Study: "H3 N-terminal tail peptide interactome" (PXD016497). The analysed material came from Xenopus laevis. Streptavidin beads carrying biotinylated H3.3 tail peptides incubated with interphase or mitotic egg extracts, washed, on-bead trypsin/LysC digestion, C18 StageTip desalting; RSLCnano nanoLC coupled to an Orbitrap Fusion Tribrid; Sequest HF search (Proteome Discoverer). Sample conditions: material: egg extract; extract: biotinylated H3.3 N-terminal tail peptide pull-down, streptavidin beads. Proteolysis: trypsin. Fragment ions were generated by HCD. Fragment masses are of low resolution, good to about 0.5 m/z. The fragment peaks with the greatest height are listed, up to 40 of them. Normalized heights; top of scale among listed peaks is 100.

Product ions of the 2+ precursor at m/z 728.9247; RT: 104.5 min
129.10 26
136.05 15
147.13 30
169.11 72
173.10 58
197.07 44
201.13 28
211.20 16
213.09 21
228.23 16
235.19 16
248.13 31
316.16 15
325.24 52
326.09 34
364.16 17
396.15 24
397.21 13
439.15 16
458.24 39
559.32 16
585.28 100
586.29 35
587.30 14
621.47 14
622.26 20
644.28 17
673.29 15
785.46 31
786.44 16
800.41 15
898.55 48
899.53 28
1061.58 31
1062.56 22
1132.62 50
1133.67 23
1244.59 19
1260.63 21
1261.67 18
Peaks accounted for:
mz,ion
147.13,y(1)
585.28,y(5)
785.46,y(7)
898.55,y(8)
1061.58,y(9)
1132.62,y(10)
1260.63,y(11)
197.07,b(2)
325.24,b(3)
396.15,b(4)
559.32,b(5)
129.10,y(1)-H2O
169.11,a(2)
136.05,Y immonium
586.29,y(5) iso1
786.44,y(7) iso1
899.53,y(8) iso1
1062.56,y(9) iso1
1133.67,y(10) iso1
1261.67,y(11) iso1
Call: PVQAYLSIPDIIK
Match probability: 99%
Formula: C69H113N15O19
Error: +0.8 ppm
Share of listed intensity explained: 62%
Bonds covered: 7 of 12
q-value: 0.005
From protein: Pyruvate carboxylase (pc.L, A0A974D4L2)
Protein's organism: Xenopus laevis
Cleavage: one end was not made by the enzyme
Residues the ladder does not order: P1-V2, S7-I8, P9-I12